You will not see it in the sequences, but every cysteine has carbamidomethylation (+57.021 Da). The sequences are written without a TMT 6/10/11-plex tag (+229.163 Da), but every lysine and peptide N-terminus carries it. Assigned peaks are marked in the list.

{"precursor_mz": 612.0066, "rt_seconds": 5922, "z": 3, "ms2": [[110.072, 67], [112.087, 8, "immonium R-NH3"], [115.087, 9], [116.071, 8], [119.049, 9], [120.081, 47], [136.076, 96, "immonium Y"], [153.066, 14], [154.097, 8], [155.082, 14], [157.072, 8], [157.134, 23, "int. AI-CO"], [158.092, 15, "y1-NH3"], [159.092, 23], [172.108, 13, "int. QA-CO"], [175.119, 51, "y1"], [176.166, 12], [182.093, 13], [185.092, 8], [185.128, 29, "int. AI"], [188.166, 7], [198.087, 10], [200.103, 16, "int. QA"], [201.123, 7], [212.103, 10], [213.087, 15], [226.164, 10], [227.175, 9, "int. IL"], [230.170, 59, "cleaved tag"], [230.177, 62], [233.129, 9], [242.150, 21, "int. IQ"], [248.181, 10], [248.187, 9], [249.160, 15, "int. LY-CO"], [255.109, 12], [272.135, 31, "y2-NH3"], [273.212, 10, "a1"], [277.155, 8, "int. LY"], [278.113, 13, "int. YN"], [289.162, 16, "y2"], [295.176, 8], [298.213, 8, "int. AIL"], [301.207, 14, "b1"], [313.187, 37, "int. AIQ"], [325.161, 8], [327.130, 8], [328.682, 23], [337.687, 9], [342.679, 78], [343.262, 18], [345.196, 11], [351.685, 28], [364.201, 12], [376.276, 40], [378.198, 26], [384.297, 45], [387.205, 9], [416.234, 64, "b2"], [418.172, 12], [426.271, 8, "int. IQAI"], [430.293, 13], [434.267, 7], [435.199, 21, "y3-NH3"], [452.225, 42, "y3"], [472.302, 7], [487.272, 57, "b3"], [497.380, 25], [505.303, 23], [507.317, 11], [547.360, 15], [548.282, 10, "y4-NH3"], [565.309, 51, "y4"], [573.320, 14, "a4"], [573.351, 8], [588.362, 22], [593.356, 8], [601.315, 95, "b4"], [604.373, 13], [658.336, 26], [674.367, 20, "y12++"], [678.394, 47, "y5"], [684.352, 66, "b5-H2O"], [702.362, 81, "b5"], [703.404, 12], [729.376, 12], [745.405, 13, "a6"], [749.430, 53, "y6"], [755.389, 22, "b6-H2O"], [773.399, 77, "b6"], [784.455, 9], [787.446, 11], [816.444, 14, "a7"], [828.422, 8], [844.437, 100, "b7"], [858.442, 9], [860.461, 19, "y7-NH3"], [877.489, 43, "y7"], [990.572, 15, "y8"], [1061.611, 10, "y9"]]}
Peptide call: ADANTAAIQAILYNR
P(correct): 0.99
PTMs: only the fixed ones
Mass error: +1.8 ppm
Share of listed intensity explained: 59%
Backbone bonds with an ion: 14 of 14
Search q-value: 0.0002
From protein: NADH-ubiquinone oxidoreductase chain 5 (MT-ND5, P03915)
Measured neutral mass: 1832.998 Da
Residues whose order the peaks leave open: none

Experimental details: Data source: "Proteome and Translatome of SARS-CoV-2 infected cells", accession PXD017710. Species: Homo sapiens. Conditions of this sample: run type: fraction series; material: cells; fraction: 5. Proteolysis was carried out with trypsin. Instrument used: Q Exactive HF. Fragmentation used: HCD.